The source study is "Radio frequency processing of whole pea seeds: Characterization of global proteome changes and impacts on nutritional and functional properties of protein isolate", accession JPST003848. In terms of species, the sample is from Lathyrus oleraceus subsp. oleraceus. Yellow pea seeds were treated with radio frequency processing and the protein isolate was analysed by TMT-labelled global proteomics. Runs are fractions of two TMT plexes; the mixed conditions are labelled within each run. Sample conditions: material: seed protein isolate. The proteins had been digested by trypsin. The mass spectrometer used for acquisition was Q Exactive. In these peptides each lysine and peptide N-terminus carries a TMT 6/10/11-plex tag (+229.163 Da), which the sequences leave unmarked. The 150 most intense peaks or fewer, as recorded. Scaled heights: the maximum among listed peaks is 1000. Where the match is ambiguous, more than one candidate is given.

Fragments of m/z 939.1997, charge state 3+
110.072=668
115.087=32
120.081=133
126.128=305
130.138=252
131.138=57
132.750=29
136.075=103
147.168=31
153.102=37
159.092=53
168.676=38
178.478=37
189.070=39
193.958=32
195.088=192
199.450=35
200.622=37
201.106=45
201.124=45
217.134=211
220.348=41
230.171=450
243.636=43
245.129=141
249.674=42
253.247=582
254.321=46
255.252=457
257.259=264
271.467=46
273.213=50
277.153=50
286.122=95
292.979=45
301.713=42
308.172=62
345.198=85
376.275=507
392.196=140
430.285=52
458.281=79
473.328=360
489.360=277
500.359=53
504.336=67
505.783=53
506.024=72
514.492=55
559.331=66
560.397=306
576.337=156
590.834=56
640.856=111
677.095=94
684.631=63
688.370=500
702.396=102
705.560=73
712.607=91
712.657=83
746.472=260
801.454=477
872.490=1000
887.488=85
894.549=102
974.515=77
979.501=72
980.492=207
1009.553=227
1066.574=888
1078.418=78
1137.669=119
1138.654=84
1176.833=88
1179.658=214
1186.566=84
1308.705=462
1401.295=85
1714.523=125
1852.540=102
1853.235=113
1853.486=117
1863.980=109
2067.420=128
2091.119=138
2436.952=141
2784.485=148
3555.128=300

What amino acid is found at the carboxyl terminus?
Residue: lysine (K).

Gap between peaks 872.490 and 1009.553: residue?
Measured gap 137.063 versus residue mass 137.059: a match to histidine (H).

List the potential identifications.
DLTELAHGIELSGLPFFWALK
Chance of being right: 0.99
Lower-ranked matches: none found

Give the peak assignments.
m/z 376.275: y1
m/z 489.360: y2
m/z 560.397: y3
m/z 746.472: y4
m/z 1137.669: y7
m/z 345.198: b1
m/z 458.281: b2
m/z 559.331: b3
m/z 688.370: b4
m/z 801.454: b5
m/z 872.490: b6
m/z 1009.553: b7
m/z 1066.574: b8
m/z 1179.658: b9
m/z 1308.705: b10
m/z 702.396: b11-H2O^2
m/z 430.285: a2
m/z 195.088: int. HG
m/z 201.124: int. LS
m/z 217.134: int. PF-CO
m/z 245.129: int. PF
m/z 308.172: int. HGI
m/z 392.196: int. PFF
m/z 110.072: H immonium
m/z 120.081: F immonium
m/z 159.092: W immonium
m/z 230.171: tag ion
m/z 126.128: tag reporter
m/z 130.138: tag reporter
m/z 131.138: tag reporter

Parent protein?
Soyasaponin III rhamnosyltransferase (KIW84_015765, A0A9D5H1C9, Pisum sativum), residues 305 to 325.

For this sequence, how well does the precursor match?
Theoretical m/z 939.1981; mass error +1.7 ppm.